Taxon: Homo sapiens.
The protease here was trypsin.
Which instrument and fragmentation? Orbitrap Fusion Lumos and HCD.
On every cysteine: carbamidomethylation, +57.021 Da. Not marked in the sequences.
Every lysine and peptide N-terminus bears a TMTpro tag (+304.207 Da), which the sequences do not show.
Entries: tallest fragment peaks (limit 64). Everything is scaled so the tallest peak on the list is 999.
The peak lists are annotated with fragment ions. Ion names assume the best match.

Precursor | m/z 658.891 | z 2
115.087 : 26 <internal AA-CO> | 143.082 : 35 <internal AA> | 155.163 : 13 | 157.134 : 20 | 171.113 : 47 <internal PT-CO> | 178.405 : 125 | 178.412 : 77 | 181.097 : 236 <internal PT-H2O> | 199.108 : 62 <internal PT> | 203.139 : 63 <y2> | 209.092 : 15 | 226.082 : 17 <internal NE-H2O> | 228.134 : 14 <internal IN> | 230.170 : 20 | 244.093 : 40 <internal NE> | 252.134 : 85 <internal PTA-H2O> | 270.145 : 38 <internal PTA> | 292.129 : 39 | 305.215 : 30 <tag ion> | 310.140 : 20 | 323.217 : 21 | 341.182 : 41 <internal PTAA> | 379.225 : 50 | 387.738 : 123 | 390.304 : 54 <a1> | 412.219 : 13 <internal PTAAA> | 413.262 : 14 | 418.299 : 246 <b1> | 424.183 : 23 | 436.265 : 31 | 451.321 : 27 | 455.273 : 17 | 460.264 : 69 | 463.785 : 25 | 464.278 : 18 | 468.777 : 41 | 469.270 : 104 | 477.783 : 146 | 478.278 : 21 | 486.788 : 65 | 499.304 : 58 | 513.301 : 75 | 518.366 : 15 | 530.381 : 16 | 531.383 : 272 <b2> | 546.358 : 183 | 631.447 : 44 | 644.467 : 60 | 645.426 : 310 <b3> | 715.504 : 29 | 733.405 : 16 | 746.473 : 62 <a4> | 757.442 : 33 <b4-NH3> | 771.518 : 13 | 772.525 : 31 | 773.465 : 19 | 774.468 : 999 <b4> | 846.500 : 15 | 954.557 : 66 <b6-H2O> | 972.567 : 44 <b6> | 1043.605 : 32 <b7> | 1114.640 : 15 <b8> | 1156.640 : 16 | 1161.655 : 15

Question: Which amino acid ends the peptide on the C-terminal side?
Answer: Leucine or isoleucine [L/I].

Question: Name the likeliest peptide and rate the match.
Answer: IINEPTAAAI (confidence 0.99)

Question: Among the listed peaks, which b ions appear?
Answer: b1, b2, b3, b4, b6, b7 and b8.

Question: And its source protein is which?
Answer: Heat shock-related 70 kDa protein 2 (HSPA2, P54652), residues 173 to 182 (not unique: other genes encoding it, 5).

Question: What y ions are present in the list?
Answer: y2.